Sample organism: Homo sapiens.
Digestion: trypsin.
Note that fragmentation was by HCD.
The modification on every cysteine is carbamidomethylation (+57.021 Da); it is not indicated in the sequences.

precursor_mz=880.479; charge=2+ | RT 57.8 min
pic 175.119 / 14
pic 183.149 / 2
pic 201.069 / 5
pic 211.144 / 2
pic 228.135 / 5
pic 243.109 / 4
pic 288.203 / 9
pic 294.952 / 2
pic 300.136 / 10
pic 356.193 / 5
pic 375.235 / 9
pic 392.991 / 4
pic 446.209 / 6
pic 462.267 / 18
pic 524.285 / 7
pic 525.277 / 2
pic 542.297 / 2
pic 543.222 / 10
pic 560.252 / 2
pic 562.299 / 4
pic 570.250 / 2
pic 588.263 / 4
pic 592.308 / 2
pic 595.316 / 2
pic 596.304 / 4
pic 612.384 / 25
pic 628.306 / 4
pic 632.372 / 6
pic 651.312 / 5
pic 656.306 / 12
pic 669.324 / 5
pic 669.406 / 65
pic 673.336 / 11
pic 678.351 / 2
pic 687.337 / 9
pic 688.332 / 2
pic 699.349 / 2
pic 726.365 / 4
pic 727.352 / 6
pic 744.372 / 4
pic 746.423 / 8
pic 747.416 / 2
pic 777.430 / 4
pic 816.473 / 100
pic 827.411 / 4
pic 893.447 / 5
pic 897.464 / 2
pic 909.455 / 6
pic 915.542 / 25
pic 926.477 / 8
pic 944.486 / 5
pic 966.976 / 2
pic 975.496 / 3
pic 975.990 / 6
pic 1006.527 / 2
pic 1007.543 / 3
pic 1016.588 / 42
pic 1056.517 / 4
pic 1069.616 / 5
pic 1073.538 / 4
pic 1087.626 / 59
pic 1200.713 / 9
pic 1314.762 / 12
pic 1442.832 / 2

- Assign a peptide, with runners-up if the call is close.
  MSVQNLATVFGPNILR
How sure: 99%

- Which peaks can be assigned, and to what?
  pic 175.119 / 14 y1
pic 183.149 / 2 none
pic 201.069 / 5 b2-18
pic 211.144 / 2 none
pic 228.135 / 5 internal-VQ
pic 243.109 / 4 internal-QN
pic 288.203 / 9 y2
pic 294.952 / 2 none
pic 300.136 / 10 b3-18
pic 356.193 / 5 internal-QNL
pic 375.235 / 9 none
pic 392.991 / 4 none
pic 446.209 / 6 b4
pic 462.267 / 18 none
pic 524.285 / 7 none
pic 525.277 / 2 none
pic 542.297 / 2 none
pic 543.222 / 10 b5-17
pic 560.252 / 2 b5
pic 562.299 / 4 none
pic 570.250 / 2 none
pic 588.263 / 4 none
pic 592.308 / 2 none
pic 595.316 / 2 none
pic 596.304 / 4 none
pic 612.384 / 25 y5
pic 628.306 / 4 none
pic 632.372 / 6 none
pic 651.312 / 5 none
pic 656.306 / 12 b6-17
pic 669.324 / 5 none
pic 669.406 / 65 y6
pic 673.336 / 11 b6
pic 678.351 / 2 none
pic 687.337 / 9 none
pic 688.332 / 2 none
pic 699.349 / 2 none
pic 726.365 / 4 b7-18
pic 727.352 / 6 b7-17
pic 744.372 / 4 b7
pic 746.423 / 8 none
pic 747.416 / 2 none
pic 777.430 / 4 none
pic 816.473 / 100 y7
pic 827.411 / 4 b8-18
pic 893.447 / 5 none
pic 897.464 / 2 none
pic 909.455 / 6 none
pic 915.542 / 25 y8
pic 926.477 / 8 b9-18
pic 944.486 / 5 b9
pic 966.976 / 2 none
pic 975.496 / 3 none
pic 975.990 / 6 none
pic 1006.527 / 2 none
pic 1007.543 / 3 none
pic 1016.588 / 42 y9
pic 1056.517 / 4 none
pic 1069.616 / 5 y10-18
pic 1073.538 / 4 b10-18
pic 1087.626 / 59 y10
pic 1200.713 / 9 y11
pic 1314.762 / 12 y12
pic 1442.832 / 2 y13

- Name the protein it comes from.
  Rho GTPase-activating protein 22 (ARHGAP22, Q7Z5H3), residues 303 to 318; number of other genes with the same peptide: 1.